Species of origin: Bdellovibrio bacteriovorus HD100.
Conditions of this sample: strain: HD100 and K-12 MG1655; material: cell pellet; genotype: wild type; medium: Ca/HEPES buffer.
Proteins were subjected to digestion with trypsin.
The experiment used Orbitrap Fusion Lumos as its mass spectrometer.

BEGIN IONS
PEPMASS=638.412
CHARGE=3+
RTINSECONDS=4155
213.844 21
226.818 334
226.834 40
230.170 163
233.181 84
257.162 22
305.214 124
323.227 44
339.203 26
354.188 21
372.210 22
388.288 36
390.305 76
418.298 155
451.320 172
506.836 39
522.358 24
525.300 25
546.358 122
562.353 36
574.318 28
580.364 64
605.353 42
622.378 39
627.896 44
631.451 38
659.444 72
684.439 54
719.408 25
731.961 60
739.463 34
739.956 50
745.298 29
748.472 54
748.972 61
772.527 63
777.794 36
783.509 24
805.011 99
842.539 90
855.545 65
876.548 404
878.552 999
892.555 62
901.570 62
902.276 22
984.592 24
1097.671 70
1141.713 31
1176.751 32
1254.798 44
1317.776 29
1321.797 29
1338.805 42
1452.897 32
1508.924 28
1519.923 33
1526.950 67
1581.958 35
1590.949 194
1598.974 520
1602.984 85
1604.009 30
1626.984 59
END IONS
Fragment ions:
451.320 → y1
580.364 → y2
506.836 → y3^2
1141.713 → y4
1254.798 → y5
627.896 → y5^2
684.439 → y6^2
748.472 → y7^2
418.298 → b1
546.358 → b2
659.444 → b3
772.527 → b4
901.570 → b5
731.961 → b7^2
562.353 → y2-H2O
739.463 → y7-H2O^2
739.956 → y7-NH3^2
390.305 → a1
631.451 → a3
305.214 → whole tag
748.972 → y7^2 iso1
Leading candidate: [+304.2071]-LQILEK[+304.2071]EK[+304.2071] - 99%
Modified residues: a TMTpro tag on the N-terminus, a TMTpro tag on K6 and a TMTpro tag on K8
Intensity explained: 26%
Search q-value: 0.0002
Precursor neutral mass: 1912.214 Da
Stretches of unproven order: none